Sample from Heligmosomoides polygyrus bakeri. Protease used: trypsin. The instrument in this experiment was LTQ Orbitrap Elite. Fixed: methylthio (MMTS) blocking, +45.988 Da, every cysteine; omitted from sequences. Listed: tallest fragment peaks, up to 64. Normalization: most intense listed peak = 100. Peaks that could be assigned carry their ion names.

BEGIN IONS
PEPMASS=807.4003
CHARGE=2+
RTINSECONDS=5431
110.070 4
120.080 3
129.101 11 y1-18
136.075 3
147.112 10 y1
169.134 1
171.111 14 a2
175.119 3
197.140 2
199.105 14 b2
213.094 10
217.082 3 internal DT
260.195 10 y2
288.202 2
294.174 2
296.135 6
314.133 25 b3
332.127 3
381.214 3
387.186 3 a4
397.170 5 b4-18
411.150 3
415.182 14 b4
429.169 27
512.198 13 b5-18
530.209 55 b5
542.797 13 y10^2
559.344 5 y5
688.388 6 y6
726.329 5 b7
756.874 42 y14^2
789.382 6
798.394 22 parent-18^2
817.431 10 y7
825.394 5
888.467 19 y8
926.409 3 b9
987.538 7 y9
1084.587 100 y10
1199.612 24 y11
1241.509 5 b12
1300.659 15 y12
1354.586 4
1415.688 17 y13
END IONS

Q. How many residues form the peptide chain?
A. It contains 15 residues.

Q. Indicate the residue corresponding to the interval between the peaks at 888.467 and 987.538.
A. The step is 99.071; valine (V) has residue mass 99.068 and matches it.

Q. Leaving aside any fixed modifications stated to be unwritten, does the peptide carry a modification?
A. No modification to report.

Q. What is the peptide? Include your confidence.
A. TPDTDPVAEEEGLLK
Confidence in the match: high, 99%
Other candidates: none found

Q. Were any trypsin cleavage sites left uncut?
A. No missed cleavages.